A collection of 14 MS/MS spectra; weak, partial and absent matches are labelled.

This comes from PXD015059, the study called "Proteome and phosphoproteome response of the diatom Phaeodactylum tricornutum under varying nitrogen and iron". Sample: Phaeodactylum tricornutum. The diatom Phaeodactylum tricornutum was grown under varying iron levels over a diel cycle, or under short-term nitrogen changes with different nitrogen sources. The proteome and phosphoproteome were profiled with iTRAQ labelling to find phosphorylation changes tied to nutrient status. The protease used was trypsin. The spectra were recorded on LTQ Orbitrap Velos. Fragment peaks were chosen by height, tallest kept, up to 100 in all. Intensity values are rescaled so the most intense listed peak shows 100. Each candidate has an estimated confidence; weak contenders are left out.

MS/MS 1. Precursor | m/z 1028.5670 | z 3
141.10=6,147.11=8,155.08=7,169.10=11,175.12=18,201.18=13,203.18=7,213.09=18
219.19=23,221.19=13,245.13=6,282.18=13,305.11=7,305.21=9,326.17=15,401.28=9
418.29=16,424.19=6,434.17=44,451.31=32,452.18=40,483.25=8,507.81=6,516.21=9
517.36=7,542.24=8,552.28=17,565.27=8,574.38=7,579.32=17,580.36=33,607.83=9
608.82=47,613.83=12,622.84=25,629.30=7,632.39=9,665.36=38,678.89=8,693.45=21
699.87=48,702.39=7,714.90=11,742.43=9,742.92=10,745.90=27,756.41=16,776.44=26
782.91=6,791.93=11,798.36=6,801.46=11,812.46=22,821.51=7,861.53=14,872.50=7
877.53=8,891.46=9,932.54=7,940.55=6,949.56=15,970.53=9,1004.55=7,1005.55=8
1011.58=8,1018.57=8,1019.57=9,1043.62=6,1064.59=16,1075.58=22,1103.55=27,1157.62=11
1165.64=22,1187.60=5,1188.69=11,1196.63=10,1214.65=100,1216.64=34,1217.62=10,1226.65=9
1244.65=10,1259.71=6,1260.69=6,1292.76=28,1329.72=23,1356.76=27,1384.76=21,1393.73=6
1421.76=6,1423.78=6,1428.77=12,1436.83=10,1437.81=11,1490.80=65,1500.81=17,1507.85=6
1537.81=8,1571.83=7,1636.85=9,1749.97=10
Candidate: [+304.2054]-GLVSDPDDLLVVTAGLPFGTPGAAN[+0.9840]IIR
How sure: probable
Share of listed intensity explained: 23%
Precursor neutral mass: 3082.679 Da
Stretches of unproven order: G1-V3, S4-D5, P6-D8, V12-A14, G15-L16, P17-F18, G19-T20, P21-N25
Peaks accounted for: 175.12 y1 +R | 401.28 y3 +II | 812.46 y8 | 970.53 y10 +GT | 1214.65 y12 +PF | 607.83 y12++ | 1384.76 y14 +GL | 574.38 b3 +[+304.2054]-GLV | 776.44 b5 +SD | 1103.55 b8 +PDD | 1216.64 b9 +L | 1329.72 b10 +L | 1428.77 b11 +V | 1196.63 y12-H2O | 1437.81 y15-H2O | 305.21 intact tag

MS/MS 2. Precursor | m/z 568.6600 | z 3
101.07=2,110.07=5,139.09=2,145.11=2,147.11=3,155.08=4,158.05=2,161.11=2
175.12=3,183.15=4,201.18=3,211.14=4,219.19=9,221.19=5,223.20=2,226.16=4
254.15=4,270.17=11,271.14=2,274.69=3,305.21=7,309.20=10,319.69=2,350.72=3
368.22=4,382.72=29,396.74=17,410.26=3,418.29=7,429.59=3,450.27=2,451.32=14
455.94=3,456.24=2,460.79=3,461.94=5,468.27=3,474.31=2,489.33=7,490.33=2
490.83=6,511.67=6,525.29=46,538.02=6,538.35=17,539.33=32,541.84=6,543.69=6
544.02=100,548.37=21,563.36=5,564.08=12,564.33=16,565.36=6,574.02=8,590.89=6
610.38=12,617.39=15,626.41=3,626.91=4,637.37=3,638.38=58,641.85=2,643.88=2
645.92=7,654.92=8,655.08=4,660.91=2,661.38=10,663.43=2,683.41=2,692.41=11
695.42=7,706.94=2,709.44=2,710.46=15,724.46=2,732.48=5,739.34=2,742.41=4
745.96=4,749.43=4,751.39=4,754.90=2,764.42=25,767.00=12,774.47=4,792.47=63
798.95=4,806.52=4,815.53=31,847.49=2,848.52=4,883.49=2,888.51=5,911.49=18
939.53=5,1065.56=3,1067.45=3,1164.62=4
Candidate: [+304.2054]-LAQM[+15.9949]FPGVPPAVR picked at isotope +1
How sure: confident
Share of listed intensity explained: 26%
Precursor neutral mass: 1702.958 Da (M+1 peak)
Stretches of unproven order: P9-V12
Peaks accounted for: 175.12 y1 +R | 539.33 y5 | 270.17 y5++ | 695.42 y7 +GV | 792.47 y8 +P | 396.74 y8++ | 939.53 y9 +F | 418.29 b1 +[+304.2054]-L | 489.33 b2 +A | 617.39 b3 +Q | 764.42 b4 +M[+15.9949] | 911.49 b5 +F | 1065.56 b7 +PG | 1164.62 b8 +V | 847.49 b5-CH4SO | 883.49 a5 | 254.15 internal PGV | 101.07 imm Q | 305.21 intact tag

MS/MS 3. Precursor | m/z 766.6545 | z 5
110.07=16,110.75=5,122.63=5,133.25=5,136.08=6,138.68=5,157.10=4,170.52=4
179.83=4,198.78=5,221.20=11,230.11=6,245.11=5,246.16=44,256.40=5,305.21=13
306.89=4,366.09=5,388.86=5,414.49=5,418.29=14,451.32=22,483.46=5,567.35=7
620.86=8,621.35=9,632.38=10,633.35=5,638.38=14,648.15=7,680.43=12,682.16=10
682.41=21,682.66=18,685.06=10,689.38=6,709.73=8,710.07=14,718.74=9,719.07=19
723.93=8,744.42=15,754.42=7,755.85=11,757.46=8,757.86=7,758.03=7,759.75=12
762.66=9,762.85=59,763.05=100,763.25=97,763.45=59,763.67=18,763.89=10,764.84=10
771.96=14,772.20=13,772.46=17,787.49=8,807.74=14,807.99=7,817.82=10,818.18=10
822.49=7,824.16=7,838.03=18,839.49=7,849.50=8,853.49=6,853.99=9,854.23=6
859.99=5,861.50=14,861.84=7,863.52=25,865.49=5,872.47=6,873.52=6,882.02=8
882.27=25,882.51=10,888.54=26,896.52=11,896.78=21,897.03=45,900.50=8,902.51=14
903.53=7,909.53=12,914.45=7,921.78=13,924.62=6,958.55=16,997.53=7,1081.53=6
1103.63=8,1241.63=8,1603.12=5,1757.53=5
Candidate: [+304.2054]-IGPGDFLVHHAIALGLHTTTLILVK[+304.2054]GALDAR picked at isotope +1
How sure: probable
Share of listed intensity explained: 47%
Precursor neutral mass: 3828.236 Da (M+1 peak)
Stretches of unproven order: G2-D5, F6-V8, A11-L14, G15-L16, T20-L21, V24-D29, A30-R31
Peaks accounted for: 246.16 y2 +AR | 567.35 y8++ | 680.43 y10++ +IL | 787.49 y12++ +TL | 838.03 y13++ +T | 888.54 y14++ +T | 638.38 y15+++ +H | 863.52 y22+++ | 418.29 b1 +[+304.2054]-I | 744.42 b5 | 1103.63 b8 +FLV | 620.86 b9++ +H | 689.38 b10++ +H | 873.52 b14++ | 958.55 b16++ +GL | 685.06 b17+++ +H | 718.74 b18+++ +T | 861.50 b22+++ | 762.85 p-H2O^5 | 763.05 p-NH3^5 | 110.07 imm H | 305.21 intact tag | 719.07 b18+++ M+1 | 763.25 p-NH3^5 M+1 | 763.45 p-NH3^5 M+2

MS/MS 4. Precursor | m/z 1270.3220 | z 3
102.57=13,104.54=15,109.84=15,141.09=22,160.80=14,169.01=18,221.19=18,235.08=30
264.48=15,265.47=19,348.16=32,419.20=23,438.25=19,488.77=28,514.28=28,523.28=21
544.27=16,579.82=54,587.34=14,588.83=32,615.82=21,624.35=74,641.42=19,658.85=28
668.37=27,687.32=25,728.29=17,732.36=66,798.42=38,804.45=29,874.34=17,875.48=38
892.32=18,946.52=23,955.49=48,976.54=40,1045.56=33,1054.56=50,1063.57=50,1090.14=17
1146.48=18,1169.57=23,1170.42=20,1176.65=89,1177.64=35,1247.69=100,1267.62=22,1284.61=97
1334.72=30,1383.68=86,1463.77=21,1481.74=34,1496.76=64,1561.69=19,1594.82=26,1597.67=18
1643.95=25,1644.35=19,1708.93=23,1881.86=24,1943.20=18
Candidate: [+304.2054]-SGLQNATSIASM[+15.9949]ILTTEC[+57.0215]IIVDDVK[+304.2054]SSNES picked at isotope +1
How sure: probable
Share of listed intensity explained: 45%
Precursor neutral mass: 3807.944 Da (M+1 peak)
Stretches of unproven order: S1-N5, L14-I19, K25-S30
Peaks accounted for: 955.49 y6 | 1054.56 y7 +V | 1169.57 y8 +D | 1284.61 y9 +D | 1383.68 y10 +V | 1496.76 y11 +I | 804.45 b5 | 875.48 b6 +A | 976.54 b7 +T | 1063.57 b8 +S | 1176.65 b9 +I | 1247.69 b10 +A | 1334.72 b11 +S | 1481.74 b12 +M[+15.9949] | 1594.82 b13 +I | 1881.86 y14-NH3 | 1045.56 b8-H2O | 1463.77 b12-H2O

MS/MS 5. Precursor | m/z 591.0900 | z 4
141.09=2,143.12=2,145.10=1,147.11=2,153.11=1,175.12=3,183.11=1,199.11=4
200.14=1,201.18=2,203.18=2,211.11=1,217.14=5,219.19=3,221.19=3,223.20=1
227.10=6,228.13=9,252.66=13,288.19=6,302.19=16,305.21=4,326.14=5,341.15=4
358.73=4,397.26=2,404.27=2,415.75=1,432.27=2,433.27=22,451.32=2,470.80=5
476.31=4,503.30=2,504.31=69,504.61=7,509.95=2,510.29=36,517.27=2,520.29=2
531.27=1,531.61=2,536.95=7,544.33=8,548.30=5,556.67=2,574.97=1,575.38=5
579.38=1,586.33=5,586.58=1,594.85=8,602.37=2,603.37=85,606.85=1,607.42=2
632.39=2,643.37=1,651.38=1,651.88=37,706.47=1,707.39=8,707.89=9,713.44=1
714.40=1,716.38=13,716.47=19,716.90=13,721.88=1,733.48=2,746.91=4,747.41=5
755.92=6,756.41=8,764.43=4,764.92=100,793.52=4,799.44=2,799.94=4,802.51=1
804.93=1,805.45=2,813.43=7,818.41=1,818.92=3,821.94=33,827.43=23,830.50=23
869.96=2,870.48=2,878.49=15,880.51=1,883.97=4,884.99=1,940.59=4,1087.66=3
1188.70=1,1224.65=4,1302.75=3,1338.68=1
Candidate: [+304.2054]-QAVINPENTFFSVK[+304.2054]R picked at isotope +3
How sure: confident
Share of listed intensity explained: 69%
Precursor neutral mass: 2360.331 Da (M+3 peak)
Stretches of unproven order: P6-E7, S12-V13
Peaks accounted for: 175.12 y1 +R | 607.42 y2 +K[+304.2054] | 793.52 y4 +SV | 397.26 y4++ | 940.59 y5 +F | 470.80 y5++ | 1087.66 y6 +F | 544.33 y6++ | 1188.70 y7 +T | 594.85 y7++ | 1302.75 y8 +N | 651.88 y8++ | 764.92 y10++ +PE | 510.29 y10+++ | 821.94 y11++ +N | 548.30 y11+++ | 878.49 y12++ +I | 433.27 b1 +[+304.2054]-Q | 504.31 b2 +A | 603.37 b3 +V | 830.50 b5 +IN | 643.37 y8-NH3++ | 707.39 y9-H2O++ | 707.89 y9-NH3++ | 755.92 y10-H2O++ | 756.41 y10-NH3++ | 813.43 y11-NH3++ | 869.96 y12-NH3++ | 476.31 a2 | 575.38 a3 | 802.51 a5 | 199.11 internal PE-CO | 200.14 internal IN-CO | 227.10 internal PE | 228.13 internal IN | 341.15 internal NPE

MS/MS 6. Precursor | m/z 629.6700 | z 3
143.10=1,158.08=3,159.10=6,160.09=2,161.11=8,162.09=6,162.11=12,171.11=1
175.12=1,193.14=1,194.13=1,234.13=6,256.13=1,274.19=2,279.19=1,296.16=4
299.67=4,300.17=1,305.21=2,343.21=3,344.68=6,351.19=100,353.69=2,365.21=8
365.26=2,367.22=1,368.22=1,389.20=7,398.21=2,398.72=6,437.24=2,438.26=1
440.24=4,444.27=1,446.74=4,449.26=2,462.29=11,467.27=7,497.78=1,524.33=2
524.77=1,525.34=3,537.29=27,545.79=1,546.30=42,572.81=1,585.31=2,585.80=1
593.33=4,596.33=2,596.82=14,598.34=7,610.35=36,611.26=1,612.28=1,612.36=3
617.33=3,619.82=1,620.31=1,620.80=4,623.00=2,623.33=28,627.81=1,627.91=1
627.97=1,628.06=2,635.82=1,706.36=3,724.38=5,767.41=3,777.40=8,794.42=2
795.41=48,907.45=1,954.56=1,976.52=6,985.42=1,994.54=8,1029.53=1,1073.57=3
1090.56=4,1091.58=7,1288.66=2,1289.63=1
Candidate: [+304.2054]-SGTSSAPPTPTPGTPAR picked at isotope +1
How sure: confident
Share of listed intensity explained: 42%
Precursor neutral mass: 1885.988 Da (M+1 peak)
Stretches of unproven order: S1-G2, T3-S5, P8-T9, P10-T11, P12-T14, P15-A16
Peaks accounted for: 175.12 y1 +R | 343.21 y3 +PA | 598.34 y6 +PGT | 299.67 y6++ | 398.72 y8++ +PT | 994.54 y10 +PT | 497.78 y10++ | 1091.58 y11 +P | 546.30 y11++ | 449.26 b2 +[+304.2054]-SG | 724.38 b5 +TSS | 795.41 b6 +A | 1090.56 b9 +PPT | 1288.66 b11 +PT | 440.24 y9-H2O++ | 976.52 y10-H2O | 1073.57 y11-H2O | 537.29 y11-H2O++ | 572.81 y12-H2O++ | 706.36 b5-H2O | 777.40 b6-H2O | 623.33 p-H2O+++ | 256.13 internal SAP | 296.16 internal PPT | 305.21 intact tag

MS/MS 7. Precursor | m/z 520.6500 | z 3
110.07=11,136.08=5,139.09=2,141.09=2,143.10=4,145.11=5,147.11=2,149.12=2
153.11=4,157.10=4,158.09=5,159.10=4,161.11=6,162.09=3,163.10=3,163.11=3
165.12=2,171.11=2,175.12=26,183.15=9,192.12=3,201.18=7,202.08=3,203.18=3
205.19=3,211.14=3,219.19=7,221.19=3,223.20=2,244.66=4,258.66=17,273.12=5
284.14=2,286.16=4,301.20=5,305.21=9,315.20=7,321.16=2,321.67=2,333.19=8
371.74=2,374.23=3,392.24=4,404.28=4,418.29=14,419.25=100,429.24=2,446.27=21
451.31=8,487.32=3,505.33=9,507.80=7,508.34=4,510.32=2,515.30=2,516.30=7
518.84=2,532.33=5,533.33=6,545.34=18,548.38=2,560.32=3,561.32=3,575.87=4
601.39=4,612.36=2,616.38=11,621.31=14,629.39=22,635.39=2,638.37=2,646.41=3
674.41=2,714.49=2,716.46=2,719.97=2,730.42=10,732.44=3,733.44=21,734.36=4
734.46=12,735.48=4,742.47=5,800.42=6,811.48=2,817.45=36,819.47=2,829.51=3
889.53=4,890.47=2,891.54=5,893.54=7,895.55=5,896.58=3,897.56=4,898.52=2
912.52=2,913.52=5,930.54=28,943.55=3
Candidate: [+304.2054]-NPLLSNAVLASR picked at isotope +1
How sure: confident
Share of listed intensity explained: 51%
Precursor neutral mass: 1558.928 Da (M+1 peak)
Stretches of unproven order: P2-L3, A10-S11
Peaks accounted for: 175.12 y1 +R | 333.19 y3 +AS | 446.27 y4 +L | 545.34 y5 +V | 616.38 y6 +A | 730.42 y7 +N | 817.45 y8 +S | 930.54 y9 +L | 419.25 b1 +[+304.2054]-N | 629.39 b3 +PL | 742.47 b4 +L | 829.51 b5 +S | 943.55 b6 +N | 158.09 y1-NH3 | 429.24 y4-NH3 | 800.42 y8-NH3 | 912.52 y9-H2O | 913.52 y9-NH3 | 612.36 b3-NH3 | 601.39 a3 | 171.11 internal AV | 183.15 internal PL-CO | 202.08 internal SN | 211.14 internal PL | 273.12 internal SNA | 305.21 intact tag

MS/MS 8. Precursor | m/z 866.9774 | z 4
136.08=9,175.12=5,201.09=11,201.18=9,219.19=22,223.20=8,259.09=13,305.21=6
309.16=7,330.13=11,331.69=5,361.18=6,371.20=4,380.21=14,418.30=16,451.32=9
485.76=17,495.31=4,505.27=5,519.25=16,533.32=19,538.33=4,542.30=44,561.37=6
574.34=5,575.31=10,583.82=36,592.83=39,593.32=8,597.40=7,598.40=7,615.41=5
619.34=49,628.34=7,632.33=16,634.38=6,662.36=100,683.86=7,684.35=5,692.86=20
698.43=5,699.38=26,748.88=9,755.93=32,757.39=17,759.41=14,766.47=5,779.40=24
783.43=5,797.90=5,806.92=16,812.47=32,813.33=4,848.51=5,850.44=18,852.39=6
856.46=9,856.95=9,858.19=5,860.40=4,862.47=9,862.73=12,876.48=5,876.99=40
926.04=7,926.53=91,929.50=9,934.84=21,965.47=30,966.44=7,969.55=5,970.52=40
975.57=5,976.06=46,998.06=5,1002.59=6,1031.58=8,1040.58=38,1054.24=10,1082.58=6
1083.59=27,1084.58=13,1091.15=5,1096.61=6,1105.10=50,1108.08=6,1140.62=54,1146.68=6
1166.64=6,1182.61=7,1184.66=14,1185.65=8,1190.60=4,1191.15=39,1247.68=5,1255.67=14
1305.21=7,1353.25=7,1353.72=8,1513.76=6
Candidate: [+304.2054]-LDEPPNLTAEEVVEILK[+304.2054]DAFLSAGER picked at isotope +1
How sure: confident
Share of listed intensity explained: 61%
Precursor neutral mass: 3463.880 Da (M+1 peak)
Stretches of unproven order: S22-A23, G24-E25
Peaks accounted for: 175.12 y1 +R | 361.18 y3 +GE | 519.25 y5 +SA | 632.33 y6 +L | 779.40 y7 +F | 850.44 y8 +A | 965.47 y9 +D | 699.38 y10++ +K[+304.2054] | 755.93 y11++ +L | 812.47 y12++ +I | 876.99 y13++ +E | 926.53 y14++ +V | 976.06 y15++ +V | 1040.58 y16++ +E | 1105.10 y17++ +E | 1140.62 y18++ +A | 1191.15 y19++ +T | 1247.68 y20++ +L | 1353.25 y22++ +PN | 934.84 y23+++ +P | 418.30 b1 +[+304.2054]-L | 533.32 b2 +D | 662.36 b3 +E | 759.41 b4 +P | 856.46 b5 +P | 970.52 b6 +N | 1083.59 b7 +L | 1184.66 b8 +T | 1255.67 b9 +A | 1513.76 b11 +EE | 1031.58 y16-H2O++ | 1166.64 b8-H2O | 634.38 a3 | 862.47 p-NH3++++ | 201.09 internal AE | 259.09 internal EE | 309.16 internal PPN | 330.13 internal AEE | 305.21 intact tag

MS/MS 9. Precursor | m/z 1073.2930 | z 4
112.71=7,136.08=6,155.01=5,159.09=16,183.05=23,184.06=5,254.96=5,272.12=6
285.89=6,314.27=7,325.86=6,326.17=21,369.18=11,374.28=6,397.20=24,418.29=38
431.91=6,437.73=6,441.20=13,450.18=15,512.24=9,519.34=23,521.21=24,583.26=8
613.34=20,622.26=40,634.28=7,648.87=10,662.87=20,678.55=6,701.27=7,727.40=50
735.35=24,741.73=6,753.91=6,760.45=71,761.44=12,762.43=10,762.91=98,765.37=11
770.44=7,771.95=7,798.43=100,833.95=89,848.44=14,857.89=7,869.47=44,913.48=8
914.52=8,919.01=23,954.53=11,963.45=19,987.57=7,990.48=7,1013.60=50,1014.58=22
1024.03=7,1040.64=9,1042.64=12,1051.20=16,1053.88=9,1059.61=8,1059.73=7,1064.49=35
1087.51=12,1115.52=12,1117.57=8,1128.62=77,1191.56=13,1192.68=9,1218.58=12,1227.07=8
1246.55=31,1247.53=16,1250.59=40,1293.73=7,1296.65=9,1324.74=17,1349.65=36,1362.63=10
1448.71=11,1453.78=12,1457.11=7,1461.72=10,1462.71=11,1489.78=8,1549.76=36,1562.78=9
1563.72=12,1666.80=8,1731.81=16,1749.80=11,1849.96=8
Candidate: [+304.2054]-ITP[+15.9949]QPGVDPVEAAAAVAGESSTATWTVVWTDLLTAC[+57.0215]ER
How sure: unlikely
Precursor neutral mass: 4289.143 Da
Peaks accounted for: 1462.71 y12 | 418.29 b1 +[+304.2054]-I | 519.34 b2 +T | 760.45 b4 +P[+15.9949]Q | 914.52 b6 +PG | 1013.60 b7 +V | 1128.62 b8 +D | 1324.74 b10 +PV | 1453.78 b11 +E | 1218.58 y22-H2O++ | 159.09 imm W

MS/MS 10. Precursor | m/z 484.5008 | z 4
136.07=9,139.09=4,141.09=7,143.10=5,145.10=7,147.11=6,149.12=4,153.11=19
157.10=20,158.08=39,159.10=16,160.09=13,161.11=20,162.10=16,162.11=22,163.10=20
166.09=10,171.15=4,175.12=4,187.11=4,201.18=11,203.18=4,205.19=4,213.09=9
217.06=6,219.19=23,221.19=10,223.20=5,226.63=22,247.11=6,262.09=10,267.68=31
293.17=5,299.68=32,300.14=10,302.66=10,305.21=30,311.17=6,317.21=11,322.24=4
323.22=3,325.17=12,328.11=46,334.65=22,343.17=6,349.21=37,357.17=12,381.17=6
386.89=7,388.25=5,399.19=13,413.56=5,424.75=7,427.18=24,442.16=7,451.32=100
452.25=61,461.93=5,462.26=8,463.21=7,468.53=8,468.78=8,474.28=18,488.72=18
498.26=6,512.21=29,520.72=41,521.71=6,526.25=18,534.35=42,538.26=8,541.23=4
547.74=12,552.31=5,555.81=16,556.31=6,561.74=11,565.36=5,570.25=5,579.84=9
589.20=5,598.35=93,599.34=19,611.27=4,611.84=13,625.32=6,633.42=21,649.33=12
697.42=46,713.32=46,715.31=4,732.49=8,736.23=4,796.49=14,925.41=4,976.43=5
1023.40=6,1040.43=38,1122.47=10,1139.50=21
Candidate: [+304.2054]-M[+31.9898]MNPDDVVVM[+15.9949]K[+304.2054]
How sure: possible
Could also be: [+304.2054]-MM[+31.9898]NPDDVVVM[+15.9949]K[+304.2054], unlikely
Precursor neutral mass: 1933.974 Da
Peaks accounted for, assuming the first: 451.32 y1 +K[+304.2054] | 598.35 y2 +M[+15.9949] | 299.68 y2++ | 697.42 y3 +V | 349.21 y3++ | 796.49 y4 +V | 611.84 y8++ | 713.32 b3 +[+304.2054]-M[+31.9898]MN | 925.41 b5 +PD | 1040.43 b6 +D | 1139.50 b7 +V | 534.35 y2-CH4SO | 267.68 y2-CH4SO++ | 633.42 y3-CH4SO | 317.21 y3-CH4SO++ | 732.49 y4-CH4SO | 579.84 y8-CH4SO++ | 1023.40 b6-NH3 | 1122.47 b7-NH3 | 328.11 internal PDD | 427.18 internal PDDV | 442.16 internal NPDD | 526.25 internal PDDVV | 625.32 internal PDDVVV | 305.21 intact tag

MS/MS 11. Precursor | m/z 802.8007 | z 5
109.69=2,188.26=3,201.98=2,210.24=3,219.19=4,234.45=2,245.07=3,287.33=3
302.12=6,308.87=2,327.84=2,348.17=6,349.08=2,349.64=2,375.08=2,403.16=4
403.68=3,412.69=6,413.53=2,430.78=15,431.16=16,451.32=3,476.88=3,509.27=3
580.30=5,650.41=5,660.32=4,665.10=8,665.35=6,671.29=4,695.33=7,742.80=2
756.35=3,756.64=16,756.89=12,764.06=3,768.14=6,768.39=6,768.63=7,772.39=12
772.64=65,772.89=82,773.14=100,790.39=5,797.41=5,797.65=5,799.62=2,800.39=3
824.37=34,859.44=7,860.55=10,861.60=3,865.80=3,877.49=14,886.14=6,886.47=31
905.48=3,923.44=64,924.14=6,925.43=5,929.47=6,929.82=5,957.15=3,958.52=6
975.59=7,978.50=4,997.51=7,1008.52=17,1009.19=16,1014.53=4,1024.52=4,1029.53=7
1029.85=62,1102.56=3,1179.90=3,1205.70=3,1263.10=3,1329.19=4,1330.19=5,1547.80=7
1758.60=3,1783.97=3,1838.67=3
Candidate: [+304.2054]-GM[+15.9949]ADEVPGMEPGDVNFIVQEK[+304.2054]EHDM[+31.9898]FK[+304.2054]
How sure: unlikely
Could also be: [+304.2054]-GM[+15.9949]ADEVPGM[+31.9898]EPGDVNFIVQEK[+304.2054]EHDMFK[+304.2054], unlikely
Precursor neutral mass: 4008.967 Da
Peaks accounted for, assuming the first: 451.32 y1 +K[+304.2054] | 859.44 y16+++ | 978.50 y19+++ +MEP | 997.51 y20+++ +G | 1029.85 y21+++ +P | 509.27 b2 +[+304.2054]-GM[+15.9949] | 580.30 b3 +A | 695.33 b4 +D | 824.37 b5 +E | 923.44 b6 +V

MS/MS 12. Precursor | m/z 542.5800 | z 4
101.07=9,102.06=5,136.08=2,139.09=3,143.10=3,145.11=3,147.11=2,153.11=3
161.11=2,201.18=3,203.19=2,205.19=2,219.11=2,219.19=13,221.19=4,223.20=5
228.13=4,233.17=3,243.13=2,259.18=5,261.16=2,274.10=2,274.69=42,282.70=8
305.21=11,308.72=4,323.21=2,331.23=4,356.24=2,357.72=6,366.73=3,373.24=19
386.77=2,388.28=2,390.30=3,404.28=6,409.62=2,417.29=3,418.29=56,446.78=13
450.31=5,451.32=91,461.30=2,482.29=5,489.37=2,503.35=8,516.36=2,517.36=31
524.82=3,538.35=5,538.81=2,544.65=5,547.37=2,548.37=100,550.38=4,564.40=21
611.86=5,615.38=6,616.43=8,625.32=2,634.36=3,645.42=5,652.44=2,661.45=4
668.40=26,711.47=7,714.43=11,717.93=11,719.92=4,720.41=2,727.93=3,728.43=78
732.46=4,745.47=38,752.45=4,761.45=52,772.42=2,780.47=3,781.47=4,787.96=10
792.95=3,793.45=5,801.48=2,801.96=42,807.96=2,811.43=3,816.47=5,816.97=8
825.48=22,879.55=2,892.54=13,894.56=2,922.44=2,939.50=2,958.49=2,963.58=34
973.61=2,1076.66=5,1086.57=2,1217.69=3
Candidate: [+304.2054]-LVQSVLREPEFLK[+304.2054] picked at isotope +1
How sure: confident
Share of listed intensity explained: 53%
Precursor neutral mass: 2166.291 Da (M+1 peak)
Stretches of unproven order: R7-E8, P9-E10
Peaks accounted for: 451.32 y1 +K[+304.2054] | 564.40 y2 +L | 282.70 y2++ | 711.47 y3 +F | 356.24 y3++ | 611.86 y7++ | 668.40 y8++ +L | 717.93 y9++ +V | 761.45 y10++ +S | 825.48 y11++ +Q | 418.29 b1 +[+304.2054]-L | 517.36 b2 +V | 645.42 b3 +Q | 732.46 b4 +S | 615.38 b8++ | 728.43 b10++ +PE | 801.96 b11++ +F | 547.37 y2-NH3 | 752.45 y10-H2O++ | 816.47 y11-H2O++ | 816.97 y11-NH3++ | 719.92 b10-NH3++ | 792.95 b11-H2O++ | 793.45 b11-NH3++ | 390.30 a1 | 489.37 a2 | 228.13 internal VQ | 101.07 imm Q | 102.06 imm E | 305.21 intact tag

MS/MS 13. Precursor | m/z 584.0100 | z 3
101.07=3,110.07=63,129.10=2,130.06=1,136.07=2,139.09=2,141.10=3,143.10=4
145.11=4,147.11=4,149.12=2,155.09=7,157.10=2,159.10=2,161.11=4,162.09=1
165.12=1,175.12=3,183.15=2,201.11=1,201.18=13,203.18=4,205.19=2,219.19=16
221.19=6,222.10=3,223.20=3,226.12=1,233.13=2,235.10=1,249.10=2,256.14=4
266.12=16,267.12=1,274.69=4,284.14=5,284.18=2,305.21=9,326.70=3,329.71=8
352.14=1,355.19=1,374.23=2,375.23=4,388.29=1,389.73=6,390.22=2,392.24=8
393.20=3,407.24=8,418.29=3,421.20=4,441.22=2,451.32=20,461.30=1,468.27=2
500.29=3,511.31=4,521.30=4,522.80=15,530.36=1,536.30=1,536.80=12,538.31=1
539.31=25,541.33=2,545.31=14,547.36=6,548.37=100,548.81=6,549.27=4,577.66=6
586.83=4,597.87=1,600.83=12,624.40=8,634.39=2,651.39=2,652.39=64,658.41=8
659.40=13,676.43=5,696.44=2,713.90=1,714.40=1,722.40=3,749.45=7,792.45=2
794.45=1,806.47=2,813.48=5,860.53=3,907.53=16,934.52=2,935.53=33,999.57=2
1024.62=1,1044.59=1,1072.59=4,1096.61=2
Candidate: [+304.2054]-SFLPWHQPK[+304.2054] picked at isotope +2
How sure: confident
Share of listed intensity explained: 70%
Precursor neutral mass: 1749.008 Da (M+2 peak)
Stretches of unproven order: none
Peaks accounted for: 451.32 y1 +K[+304.2054] | 548.37 y2 +P | 274.69 y2++ | 676.43 y3 +Q | 813.48 y4 +H | 407.24 y4++ | 999.57 y5 +W | 500.29 y5++ | 1096.61 y6 +P | 548.81 y6++ | 392.24 b1 +[+304.2054]-S | 539.31 b2 +F | 652.39 b3 +L | 749.45 b4 +P | 935.53 b5 +W | 1072.59 b6 +H | 536.80 b6++ | 600.83 b7++ +Q | 530.36 y2-H2O | 658.41 y3-H2O | 659.40 y3-NH3 | 521.30 b2-H2O | 634.39 b3-H2O | 511.31 a2 | 624.40 a3 | 907.53 a5 | 1044.59 a6 | 577.66 p-NH3+++ | 226.12 internal QP | 256.14 internal PW-CO | 266.12 internal HQ | 284.14 internal PW | 421.20 internal PWH | 101.07 imm Q | 110.07 imm H | 305.21 intact tag

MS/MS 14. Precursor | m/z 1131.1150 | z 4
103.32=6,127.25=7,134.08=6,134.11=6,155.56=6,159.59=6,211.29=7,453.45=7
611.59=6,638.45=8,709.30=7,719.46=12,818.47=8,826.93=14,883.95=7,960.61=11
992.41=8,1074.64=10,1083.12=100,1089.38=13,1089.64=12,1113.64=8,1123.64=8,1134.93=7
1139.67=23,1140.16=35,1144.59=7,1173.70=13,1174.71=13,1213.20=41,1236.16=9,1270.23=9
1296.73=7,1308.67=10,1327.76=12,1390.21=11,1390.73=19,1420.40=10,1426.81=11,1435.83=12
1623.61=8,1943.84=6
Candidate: [+304.2054]-LTSILQNVDSNYDTDIFIPLFTAIQNITGARPYAK[+304.2054]
How sure: possible
Precursor neutral mass: 4520.431 Da
Peaks accounted for: 818.47 y12++ | 1083.12 y17++ | 1139.67 y18++ +I | 1213.20 y19++ +F | 719.46 b4 | 960.61 b6 +LQ | 1074.64 b7 +N | 1173.70 b8 +V | 1140.16 y18++ M+1